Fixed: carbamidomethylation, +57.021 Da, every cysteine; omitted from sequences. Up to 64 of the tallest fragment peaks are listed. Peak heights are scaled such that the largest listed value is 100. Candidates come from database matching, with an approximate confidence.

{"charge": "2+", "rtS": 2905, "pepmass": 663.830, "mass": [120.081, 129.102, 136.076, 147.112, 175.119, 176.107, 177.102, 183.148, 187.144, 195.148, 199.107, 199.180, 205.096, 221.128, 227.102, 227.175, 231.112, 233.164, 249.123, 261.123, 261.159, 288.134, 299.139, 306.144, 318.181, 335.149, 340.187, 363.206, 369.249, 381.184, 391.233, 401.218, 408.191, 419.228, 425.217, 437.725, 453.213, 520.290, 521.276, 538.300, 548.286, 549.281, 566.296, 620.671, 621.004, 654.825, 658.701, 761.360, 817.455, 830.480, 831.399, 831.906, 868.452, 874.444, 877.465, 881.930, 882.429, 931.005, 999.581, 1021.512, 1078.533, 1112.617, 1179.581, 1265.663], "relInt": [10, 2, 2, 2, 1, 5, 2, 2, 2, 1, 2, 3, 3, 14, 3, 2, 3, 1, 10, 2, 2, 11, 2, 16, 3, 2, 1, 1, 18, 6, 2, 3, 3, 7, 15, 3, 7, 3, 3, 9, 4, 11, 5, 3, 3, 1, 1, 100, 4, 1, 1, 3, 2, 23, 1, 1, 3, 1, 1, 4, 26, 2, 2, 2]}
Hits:
- FTGFLPDTICR (confidence 99%)
Mods: only the fixed ones | Chemical formula: C60H91N15O17S | Intensity explained: 76% | Backbone bonds with an ion: 8 of 10 | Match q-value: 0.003 | Observed mass: 1325.645 Da
Marked peaks: 175.12 y1; 335.15 y2; 549.28 y4; 761.36 y6; 381.18 y6++; 874.44 y7; 437.73 y7++; 1021.51 y8; 1078.53 y9; 1179.58 y10; 249.12 b2; 306.14 b3; 453.21 b4; 566.30 b5; 231.11 b2-H2O; 288.13 b3-H2O; 548.29 b5-H2O; 221.13 a2; 425.22 a4; 538.30 a5; 654.83 precursor-H2O++; 177.10 int GF-CO; 205.10 int GF; 233.16 int FL-CO; 261.16 int FL; 318.18 int GFL; 419.23 int TGFL; 120.08 immonium F

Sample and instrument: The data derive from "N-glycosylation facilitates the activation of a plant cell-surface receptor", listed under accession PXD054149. This sample is of Arabidopsis thaliana origin. Conditions of this sample: material: seedlings, MIK2-HA gel band; genotype: 35S::MIK2-HA overexpression; time: 2 weeks; medium: 1/2 MS plates; extract: anti-HA immunoprecipitation, in-gel trypsin digest. Proteins were digested with trypsin. Spectra were acquired by HCD fragmentation; the instrument was Orbitrap Fusion Lumos.